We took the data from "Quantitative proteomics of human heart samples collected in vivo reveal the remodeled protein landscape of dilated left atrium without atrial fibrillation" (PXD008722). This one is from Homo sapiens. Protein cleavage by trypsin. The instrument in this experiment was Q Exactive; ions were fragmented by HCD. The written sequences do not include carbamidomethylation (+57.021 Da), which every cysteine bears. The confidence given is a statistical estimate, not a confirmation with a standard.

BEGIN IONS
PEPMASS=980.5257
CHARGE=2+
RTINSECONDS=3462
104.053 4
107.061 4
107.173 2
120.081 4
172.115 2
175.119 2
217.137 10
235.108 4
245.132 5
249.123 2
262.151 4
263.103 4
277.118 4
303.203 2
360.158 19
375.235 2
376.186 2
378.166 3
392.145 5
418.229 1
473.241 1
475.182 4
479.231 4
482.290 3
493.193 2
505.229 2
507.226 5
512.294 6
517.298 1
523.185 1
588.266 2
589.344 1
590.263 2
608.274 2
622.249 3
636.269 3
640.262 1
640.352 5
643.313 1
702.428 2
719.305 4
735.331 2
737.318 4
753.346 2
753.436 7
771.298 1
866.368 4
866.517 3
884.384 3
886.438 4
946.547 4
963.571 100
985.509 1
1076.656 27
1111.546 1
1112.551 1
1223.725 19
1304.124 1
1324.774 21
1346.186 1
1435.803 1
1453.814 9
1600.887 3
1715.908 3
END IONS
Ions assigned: 175.119 y1+ +R | 262.151 y2+ +S | 375.235 y3+ +I | 512.294 y4+ +H | 640.352 y5+ +Q | 753.436 y6+ +L | 866.517 y7+ +I | 963.571 y8+ +P | 482.290 y8++ | 1076.656 y9+ +L | 1223.725 y10+ +F | 1324.774 y11+ +T | 1453.814 y12+ +E | 1600.887 y13+ +F | 1715.908 y14+ +D | 245.132 b2+ +ML | 360.158 b3+ +D | 507.226 b4+ +F | 636.269 b5+ +E | 737.318 b6+ +T | 884.384 b7+ +F | 946.547 y8-NH3+ | 1435.803 y12-H2O+ | 719.305 b6-H2O+ | 866.368 b7-H2O+ | 217.137 a2+ | 479.231 a4+ | 608.274 a5+ | 235.108 internal DF-CO | 249.123 internal TF | 263.103 internal DF | 277.118 internal FE | 376.186 internal LDF | 378.166 internal FET | 392.145 internal DFE | 493.193 internal DFET | 505.229 internal LDFE | 589.344 internal PILQH | 702.428 internal PILQHI | 104.053 imm. M | 120.081 imm. F
Interpretation: MLDFETFLPILQHISR
Est. probability: 99%
Share of listed intensity explained: 87%
Bond coverage: 14 of 15
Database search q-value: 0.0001
Taxon: Homo sapiens
Measured neutral mass: 1959.037 Da